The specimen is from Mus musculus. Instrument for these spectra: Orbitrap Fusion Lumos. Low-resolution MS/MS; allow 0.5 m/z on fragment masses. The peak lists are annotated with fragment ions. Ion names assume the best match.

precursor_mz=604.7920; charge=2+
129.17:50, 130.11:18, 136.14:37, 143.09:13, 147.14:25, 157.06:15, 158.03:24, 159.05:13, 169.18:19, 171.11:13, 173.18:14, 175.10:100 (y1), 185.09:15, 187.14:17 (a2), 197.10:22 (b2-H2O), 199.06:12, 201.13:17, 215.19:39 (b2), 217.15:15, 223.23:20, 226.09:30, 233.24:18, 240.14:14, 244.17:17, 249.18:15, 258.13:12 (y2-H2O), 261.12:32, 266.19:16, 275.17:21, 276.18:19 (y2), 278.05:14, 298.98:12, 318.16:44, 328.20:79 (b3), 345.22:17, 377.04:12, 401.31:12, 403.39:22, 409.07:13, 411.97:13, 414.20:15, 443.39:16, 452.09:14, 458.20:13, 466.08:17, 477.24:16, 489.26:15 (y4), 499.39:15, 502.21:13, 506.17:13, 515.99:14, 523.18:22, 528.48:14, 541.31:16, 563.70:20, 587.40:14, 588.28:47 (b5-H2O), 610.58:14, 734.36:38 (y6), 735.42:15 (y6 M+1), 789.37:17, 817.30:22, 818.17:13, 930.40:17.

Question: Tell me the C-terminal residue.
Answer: Arginine, written R.

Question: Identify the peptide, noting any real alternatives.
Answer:
#1 VDLM(ox)MNVNTR (prob. 95%)